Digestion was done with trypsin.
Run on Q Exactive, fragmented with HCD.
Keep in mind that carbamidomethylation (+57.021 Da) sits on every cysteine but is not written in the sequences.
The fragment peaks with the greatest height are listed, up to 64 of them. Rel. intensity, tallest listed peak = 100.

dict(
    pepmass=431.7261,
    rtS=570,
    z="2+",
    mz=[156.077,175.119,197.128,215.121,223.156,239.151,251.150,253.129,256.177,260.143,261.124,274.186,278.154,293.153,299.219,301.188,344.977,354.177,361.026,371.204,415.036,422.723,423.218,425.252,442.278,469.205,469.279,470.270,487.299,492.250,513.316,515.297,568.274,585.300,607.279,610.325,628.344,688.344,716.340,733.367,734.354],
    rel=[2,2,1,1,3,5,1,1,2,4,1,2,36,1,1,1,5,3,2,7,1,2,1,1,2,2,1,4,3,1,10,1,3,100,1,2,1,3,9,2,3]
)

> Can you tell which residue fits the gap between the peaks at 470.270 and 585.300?
The gap is 115.030, which matches aspartate (D), residue mass 115.027.

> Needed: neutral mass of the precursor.
861.438 Da, found by subtracting 1.00728 from the m/z and multiplying the difference by 2.

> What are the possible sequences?
VRDVDMK (95%)

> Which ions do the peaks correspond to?
239.151: b2-NH3 | 256.177: b2 | 260.143: y2-H2O | 261.124: y2-NH3 | 278.154: y2 | 293.153: b5 2+ | 354.177: b3-NH3 | 371.204: b3 | 422.723: precursor-H2O 2+ | 423.218: precursor-NH3 2+ | 442.278: a4 | 470.270: b4 | 492.250: y4 | 568.274: b5-NH3 | 585.300: b5 | 607.279: y5 | 688.344: a6 | 716.340: b6

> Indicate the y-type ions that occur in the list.
y2, y4 and y5.

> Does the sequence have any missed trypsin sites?
Missed cleavages: 1; C-terminal to R2.

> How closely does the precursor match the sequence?
By calculation the m/z is 431.7262, which means an error of -0.2 ppm.